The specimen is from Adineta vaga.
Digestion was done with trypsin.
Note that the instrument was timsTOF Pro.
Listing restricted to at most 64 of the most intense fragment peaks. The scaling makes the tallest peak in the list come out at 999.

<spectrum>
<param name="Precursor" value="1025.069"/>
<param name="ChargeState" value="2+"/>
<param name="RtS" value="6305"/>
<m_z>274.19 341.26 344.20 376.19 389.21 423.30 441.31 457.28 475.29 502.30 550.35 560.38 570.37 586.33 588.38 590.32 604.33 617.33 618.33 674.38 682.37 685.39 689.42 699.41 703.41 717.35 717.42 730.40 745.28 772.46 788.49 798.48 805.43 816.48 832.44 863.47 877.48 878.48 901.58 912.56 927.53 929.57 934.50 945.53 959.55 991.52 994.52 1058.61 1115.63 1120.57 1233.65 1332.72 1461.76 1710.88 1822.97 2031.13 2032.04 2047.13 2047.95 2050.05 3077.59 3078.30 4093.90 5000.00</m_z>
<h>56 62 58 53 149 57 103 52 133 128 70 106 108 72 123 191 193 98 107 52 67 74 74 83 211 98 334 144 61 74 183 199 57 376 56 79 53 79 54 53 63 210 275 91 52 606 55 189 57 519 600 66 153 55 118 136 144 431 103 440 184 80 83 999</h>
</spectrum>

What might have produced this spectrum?
#1 LLLTFEVIEGGFLDIDVR, very high, 99%

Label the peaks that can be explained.
274.19 y2 +VR; 389.21 y3 +D; 502.30 y4 +I; 617.33 y5 +D; 877.48 y7 +FL; 934.50 y8 +G; 991.52 y9 +G; 1120.57 y10 +E; 1233.65 y11 +I; 1332.72 y12 +V; 1461.76 y13 +E; 1822.97 y16 +LTF; 441.31 b4; 588.38 b5 +F; 717.42 b6 +E; 816.48 b7 +V; 929.57 b8 +I; 1058.61 b9 +E; 1115.63 b10 +G; 423.30 b4-H2O; 570.37 b5-H2O; 699.41 b6-H2O; 798.48 b7-H2O; 560.38 a5; 689.42 a6; 788.49 a7; 901.58 a8; 376.19 int(FEV); 475.29 int(LLTF)

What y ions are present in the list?
y2, y3, y4, y5, y7, y8, y9, y10, y11, y12, y13 and y16.

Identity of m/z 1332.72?
For m/z 1332.72, the assignment is y12: the last 12 residues (VIEGGFLDIDVR), charge 1+.

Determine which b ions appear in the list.
b4, b5, b6, b7, b8, b9 and b10.

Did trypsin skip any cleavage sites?
The peptide contains none.